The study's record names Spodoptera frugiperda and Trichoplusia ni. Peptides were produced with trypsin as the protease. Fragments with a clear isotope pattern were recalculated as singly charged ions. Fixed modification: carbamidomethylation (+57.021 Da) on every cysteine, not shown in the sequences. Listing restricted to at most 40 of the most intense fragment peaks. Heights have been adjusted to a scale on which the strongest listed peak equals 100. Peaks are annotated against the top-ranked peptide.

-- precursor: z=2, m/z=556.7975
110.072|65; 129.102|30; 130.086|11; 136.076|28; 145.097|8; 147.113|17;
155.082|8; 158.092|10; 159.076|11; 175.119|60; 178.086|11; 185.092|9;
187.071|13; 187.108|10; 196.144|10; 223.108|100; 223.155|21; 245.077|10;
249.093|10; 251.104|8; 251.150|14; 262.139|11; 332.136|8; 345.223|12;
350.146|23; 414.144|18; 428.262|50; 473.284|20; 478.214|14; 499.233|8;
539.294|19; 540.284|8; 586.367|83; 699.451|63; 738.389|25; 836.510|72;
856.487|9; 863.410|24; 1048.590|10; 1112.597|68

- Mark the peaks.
  y1 +R 175.119
y3 +AV 345.223
y4 +Q 473.284
y5 +L 586.367
y6 +I 699.451
y7 +H 836.510
b3 +M(ox)EH 414.144
y1-NH3 158.092
b3-CH4SO 350.146
a2 249.093
int. HI-CO 223.155
int. HI 251.150
H immonium 110.072

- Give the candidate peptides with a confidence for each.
  1. M(ox)EHILQAVR (0.99)

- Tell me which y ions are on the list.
  y1, y3, y4, y5, y6 and y7.

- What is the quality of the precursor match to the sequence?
  The theoretical value, m/z 556.7977, yields a relative error of -0.3 ppm.

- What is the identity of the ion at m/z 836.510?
  That's y7 at m/z 836.510, in other words the last 7 residues (HILQAVR), charge 1+.